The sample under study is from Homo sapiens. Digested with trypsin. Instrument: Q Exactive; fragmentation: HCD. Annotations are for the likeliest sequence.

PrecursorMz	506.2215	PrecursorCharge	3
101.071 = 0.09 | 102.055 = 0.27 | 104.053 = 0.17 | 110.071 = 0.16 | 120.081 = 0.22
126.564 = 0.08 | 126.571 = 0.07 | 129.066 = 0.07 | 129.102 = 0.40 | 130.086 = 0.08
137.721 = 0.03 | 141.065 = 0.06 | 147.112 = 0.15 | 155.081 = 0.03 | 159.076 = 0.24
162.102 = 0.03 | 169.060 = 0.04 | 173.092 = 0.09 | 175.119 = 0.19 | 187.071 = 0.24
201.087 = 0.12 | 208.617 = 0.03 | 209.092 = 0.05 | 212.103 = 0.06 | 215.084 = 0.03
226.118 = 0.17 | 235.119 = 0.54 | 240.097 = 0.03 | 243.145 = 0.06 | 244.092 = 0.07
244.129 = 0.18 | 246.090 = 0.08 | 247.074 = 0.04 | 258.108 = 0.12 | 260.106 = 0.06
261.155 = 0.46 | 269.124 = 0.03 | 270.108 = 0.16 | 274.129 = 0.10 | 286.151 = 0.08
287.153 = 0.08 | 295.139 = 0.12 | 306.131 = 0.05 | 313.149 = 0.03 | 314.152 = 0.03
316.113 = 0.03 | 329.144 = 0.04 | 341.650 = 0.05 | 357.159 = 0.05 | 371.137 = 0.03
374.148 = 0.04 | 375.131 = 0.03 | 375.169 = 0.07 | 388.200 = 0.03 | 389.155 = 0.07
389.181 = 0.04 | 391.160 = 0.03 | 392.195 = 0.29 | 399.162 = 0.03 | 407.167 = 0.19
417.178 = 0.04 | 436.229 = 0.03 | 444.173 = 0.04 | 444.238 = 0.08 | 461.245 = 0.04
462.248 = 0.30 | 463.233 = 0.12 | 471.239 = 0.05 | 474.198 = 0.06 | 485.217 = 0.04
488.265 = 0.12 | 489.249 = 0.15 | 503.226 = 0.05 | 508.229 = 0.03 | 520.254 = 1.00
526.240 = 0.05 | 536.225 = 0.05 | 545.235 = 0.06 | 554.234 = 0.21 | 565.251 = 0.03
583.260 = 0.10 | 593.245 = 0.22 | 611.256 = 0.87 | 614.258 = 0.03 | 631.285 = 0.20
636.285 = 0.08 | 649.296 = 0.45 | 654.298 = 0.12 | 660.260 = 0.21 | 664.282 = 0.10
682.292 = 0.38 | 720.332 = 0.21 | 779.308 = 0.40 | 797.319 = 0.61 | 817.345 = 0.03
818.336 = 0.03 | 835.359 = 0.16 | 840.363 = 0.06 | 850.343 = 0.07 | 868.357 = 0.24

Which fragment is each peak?
147.112 → y1 +K
261.155 → y2 +N
392.195 → y3 +M
463.233 → y4 +A
520.254 → y5 +G
649.296 → y6 +Q(deam)
720.332 → y7 +A
835.359 → y8 +D
235.119 → b2 +HP
407.167 → b4 +GD
554.234 → b5 +F
611.256 → b6 +G
306.131 → b6^2
682.292 → b7 +A
341.650 → b7^2
797.319 → b8 +D
399.162 → b8^2
868.357 → b9 +A
129.102 → y1-H2O
130.086 → y1-NH3
243.145 → y2-H2O
244.129 → y2-NH3
375.169 → y3-NH3
503.226 → y5-NH3
817.345 → y8-H2O
818.336 → y8-NH3
274.129 → b3-H2O
389.155 → b4-H2O
536.225 → b5-H2O
593.245 → b6-H2O
664.282 → b7-H2O
779.308 → b8-H2O
850.343 → b9-H2O
526.240 → a5
583.260 → a6
654.298 → a7
840.363 → a9
101.071 → int. GA-CO
129.066 → int. GA
155.081 → int. PG
159.076 → int. AD-CO
173.092 → int. AQ(deam)-CO
187.071 → int. AD
201.087 → int. AQ(deam)
244.092 → int. GAD
246.090 → int. MN
258.108 → int. ADA
260.106 → int. GAM
270.108 → int. PGD
316.113 → int. DAQ(deam)
329.144 → int. AQ(deam)GA
374.148 → int. GAMN
391.160 → int. DFGA
417.178 → int. PGDF
474.198 → int. PGDFG
545.235 → int. PGDFGA
104.053 → M immonium
110.071 → H immonium
120.081 → F immonium

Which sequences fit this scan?
HPGDFGADAQ(deam)GAMNK - very high

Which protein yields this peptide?
Myoglobin (MB, P02144), residues 120 to 134.

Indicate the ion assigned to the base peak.
That's y5 at m/z 520.254, in other words the last 5 residues (GAMNK), charge 1+.

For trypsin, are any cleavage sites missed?
Zero missed sites.

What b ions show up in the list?
b2, b4, b5, b6, b7, b8 and b9.